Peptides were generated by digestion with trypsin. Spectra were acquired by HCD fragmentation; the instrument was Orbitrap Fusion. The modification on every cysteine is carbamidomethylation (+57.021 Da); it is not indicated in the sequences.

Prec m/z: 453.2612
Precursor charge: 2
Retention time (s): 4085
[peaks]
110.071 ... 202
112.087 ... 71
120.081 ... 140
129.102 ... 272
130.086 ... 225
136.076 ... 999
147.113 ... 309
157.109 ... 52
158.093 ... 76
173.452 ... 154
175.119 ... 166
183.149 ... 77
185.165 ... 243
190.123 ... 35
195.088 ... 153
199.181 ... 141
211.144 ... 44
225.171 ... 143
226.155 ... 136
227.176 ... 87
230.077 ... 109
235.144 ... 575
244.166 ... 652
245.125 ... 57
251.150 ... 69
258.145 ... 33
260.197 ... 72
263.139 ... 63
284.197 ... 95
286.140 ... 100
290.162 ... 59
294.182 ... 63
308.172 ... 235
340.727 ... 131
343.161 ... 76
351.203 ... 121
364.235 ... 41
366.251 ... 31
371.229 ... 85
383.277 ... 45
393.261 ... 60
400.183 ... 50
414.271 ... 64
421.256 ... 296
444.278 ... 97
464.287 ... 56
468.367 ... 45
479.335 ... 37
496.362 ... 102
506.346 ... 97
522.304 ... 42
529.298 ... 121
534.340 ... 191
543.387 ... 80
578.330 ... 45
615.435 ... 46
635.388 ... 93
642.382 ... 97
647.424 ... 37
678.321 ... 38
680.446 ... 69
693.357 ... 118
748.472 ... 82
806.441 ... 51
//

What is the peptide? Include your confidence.
VIDNLGFK (probable)

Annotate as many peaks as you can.
147.113: y1 | 129.102: y1-H2O | 185.165: a2 | 130.086: y1-NH3 | 120.081: imm F | 351.203: y3 | 693.357: y6 | 294.182: y2 | 464.287: y4 | 806.441: y7 | 578.330: y5
Probable co-eluting peptide: ILHGILLK, 2+, precursor 453.81. Ions: 227.176: b2 | 260.197: y2 | 364.235: b3 | 421.256: b4 | 534.340: b5 | 543.387: y5 | 647.424: b6 | 680.446: y6